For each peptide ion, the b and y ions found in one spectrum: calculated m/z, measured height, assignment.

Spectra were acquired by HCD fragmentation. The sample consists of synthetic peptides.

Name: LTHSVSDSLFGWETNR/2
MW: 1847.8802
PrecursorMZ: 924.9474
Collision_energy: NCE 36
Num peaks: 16
175.119 40 y1
289.162 6 y2
352.198 51 b3
390.210 21 y3
439.230 36 b4
519.252 11 y4
705.331 9 y5
762.353 37 y6
817.882 17 y14(2+)
909.421 49 y7
1022.505 20 y8
1109.537 100 y9
1224.564 25 y10
1311.596 82 y11
1410.665 50 y12
1497.697 52 y13

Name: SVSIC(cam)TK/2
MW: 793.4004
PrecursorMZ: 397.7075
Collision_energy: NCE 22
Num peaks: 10
147.113 1 y1
187.108 26 b2
248.160 2 y2
274.140 2 b3
304.657 1 y5(2+)
354.191 2 y6(2+)
408.191 6 y3
521.275 4 y4
608.307 100 y5
707.376 1 y6

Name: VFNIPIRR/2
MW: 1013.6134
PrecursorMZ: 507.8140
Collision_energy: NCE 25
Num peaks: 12
175.119 59 y1
247.144 24 b2
271.182 10 y4(2+)
327.724 10 y5(2+)
361.187 78 b3
384.746 25 y6(2+)
458.280 20 y7(2+)
474.271 16 b4
541.357 100 y4
654.441 6 y5
768.484 13 y6
840.509 36 b7

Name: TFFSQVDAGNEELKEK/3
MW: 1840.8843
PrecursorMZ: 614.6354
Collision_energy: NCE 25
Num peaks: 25
147.113 1 y1
249.123 26 b2
276.155 1 y2
396.192 3 b3
404.250 1 y3
473.746 1 y8(2+)
483.224 1 b4
509.264 3 y9(2+)
517.334 1 y4
566.778 3 y10(2+)
611.282 1 b5
616.312 5 y11(2+)
646.377 1 y5
680.341 6 y12(2+)
710.351 1 b6
723.857 27 y13(2+)
775.420 1 y6
797.391 100 y14(2+)
825.378 1 b7
870.926 4 y15(2+)
889.463 1 y7
946.484 3 y8
1017.521 3 y9
1132.548 5 y10
1231.616 2 y11

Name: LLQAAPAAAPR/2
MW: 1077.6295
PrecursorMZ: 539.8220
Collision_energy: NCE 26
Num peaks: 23
175.119 1 y1
227.175 13 b2
243.145 1 y5(2+)
272.172 4 y2
291.672 11 y6(2+)
327.190 2 y7(2+)
343.209 5 y3
355.234 17 b3
414.246 4 y4
426.271 11 b4
426.738 20 y9(2+)
483.280 4 y10(2+)
485.283 2 y5
497.308 17 b5
582.336 100 y6
594.361 1 b6
653.373 27 y7
665.398 1 b7
724.410 41 y8
736.435 1 b8
807.472 1 b9
852.469 24 y9
965.553 1 y10

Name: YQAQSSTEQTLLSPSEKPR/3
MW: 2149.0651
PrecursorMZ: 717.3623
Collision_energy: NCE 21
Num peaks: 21
272.172 2 y2
292.129 46 b2
357.201 2 y6(2+)
363.166 11 b3
400.267 1 y3
400.717 2 y7(2+)
491.225 4 b4
513.801 1 y9(2+)
578.257 2 b5
692.875 1 y12(2+)
713.394 4 y6
743.399 3 y13(2+)
766.337 1 b7
786.915 8 y14(2+)
800.426 4 y7
830.431 21 y15(2+)
894.460 23 y16(2+)
913.510 2 y8
929.979 100 y17(2+)
994.008 1 y18(2+)
1026.594 1 y9

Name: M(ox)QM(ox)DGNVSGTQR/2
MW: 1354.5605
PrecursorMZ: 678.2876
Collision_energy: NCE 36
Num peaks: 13
175.119 19 y1
276.101 31 b2
303.178 12 y2
404.225 3 y3
423.137 3 b3
461.247 36 y4
548.279 100 y5
647.347 33 y6
709.228 5 b6
761.390 21 y7
818.411 66 y8
933.438 71 y9
1080.474 23 y10

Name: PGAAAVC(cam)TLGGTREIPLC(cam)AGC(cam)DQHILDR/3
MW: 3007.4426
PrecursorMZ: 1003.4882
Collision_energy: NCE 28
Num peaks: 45
155.081 31 b2
175.119 58 y1
226.119 80 b3
290.146 9 y2
297.156 67 b4
368.193 98 b5
403.230 11 y3
467.261 34 b6
516.314 5 y4
557.259 3 y9(2+)
606.811 3 b13(2+)
627.292 10 b7
653.373 6 y5
671.333 20 b14(2+)
672.793 10 y11(2+)
727.875 18 b15(2+)
776.401 6 b16(2+)
777.861 21 y13(2+)
781.432 37 y6
841.424 6 b9
896.458 7 y7
976.975 4 y16(2+)
976.988 4 b20(2+)
1027.499 3 y17(2+)
1056.010 9 y18(2+)
1056.489 14 y8
1056.514 14 b12
1057.003 5 b21(2+)
1084.520 50 y19(2+)
1113.511 17 y9
1114.516 7 b22(2+)
1141.062 30 y20(2+)
1184.548 16 y10
1191.586 36 y21(2+)
1271.602 100 y22(2+)
1303.617 5 b25(2+)
1321.136 56 y23(2+)
1341.658 4 b14
1344.578 7 y11
1356.654 37 y24(2+)
1392.173 20 y25(2+)
1427.692 10 y26(2+)
1454.742 11 b15
1554.715 27 y13
1664.879 3 b17

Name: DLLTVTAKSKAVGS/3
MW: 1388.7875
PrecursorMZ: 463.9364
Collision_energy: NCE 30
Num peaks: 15
106.050 58 y1
163.071 8 y2
229.118 54 b2
374.222 4 y8(2+)
424.745 30 y9(2+)
465.269 6 b9(2+)
474.280 38 y10(2+)
524.803 67 y11(2+)
529.316 3 b10(2+)
548.304 16 y6
581.346 100 y12(2+)
676.399 20 y7
747.436 16 y8
848.484 29 y9
947.552 9 y10

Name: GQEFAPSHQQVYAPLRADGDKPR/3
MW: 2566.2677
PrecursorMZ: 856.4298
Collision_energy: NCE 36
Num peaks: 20
175.119 24 y1
186.087 60 b2
272.172 20 y2
315.130 49 b3
400.267 100 y3
462.198 9 b4
562.812 7 y10(2+)
572.315 41 y5
598.331 5 y11(2+)
679.862 16 y12(2+)
729.397 9 y13(2+)
758.379 10 y7
793.426 27 y14(2+)
857.455 81 y15(2+)
925.985 14 y16(2+)
969.501 21 y17(2+)
1018.027 94 y18(2+)
1053.546 28 y19(2+)
1127.080 12 y20(2+)
1191.601 6 y21(2+)

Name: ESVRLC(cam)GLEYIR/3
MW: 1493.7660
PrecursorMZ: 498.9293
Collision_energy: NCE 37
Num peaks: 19
175.119 67 y1
217.082 1 b2
226.137 1 y3(2+)
288.203 18 y2
451.266 65 y3
472.251 3 b4
580.309 100 y4
585.336 4 b5
590.319 15 y9(2+)
639.853 16 y10(2+)
683.369 23 y11(2+)
693.393 14 y5
745.366 1 b6
750.414 29 y6
802.388 8 b7
910.445 9 y7
915.472 3 b8
1023.529 5 y8
1044.514 1 b9

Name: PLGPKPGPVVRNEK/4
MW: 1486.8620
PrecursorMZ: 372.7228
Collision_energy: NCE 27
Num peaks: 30
147.113 10 y1
211.144 9 b2
247.160 5 b5(2+)
268.166 17 b3
276.155 1 y2
295.687 5 b6(2+)
324.197 6 b7(2+)
332.526 42 y9(3+)
365.218 7 b4
372.722 49 y6(2+)
372.724 49 b8(2+)
407.575 7 y11(3+)
421.248 36 y7(2+)
422.258 5 b9(2+)
426.582 75 y12(3+)
447.926 2 b13(3+)
449.759 40 y8(2+)
464.277 54 y13(3+)
493.313 6 b5
498.285 100 y9(2+)
546.299 5 y4
562.333 6 y10(2+)
610.859 2 y11(2+)
639.370 10 y12(2+)
645.368 11 y5
744.436 4 y6
744.440 4 b8
841.489 5 y7
898.510 9 y8
995.563 5 y9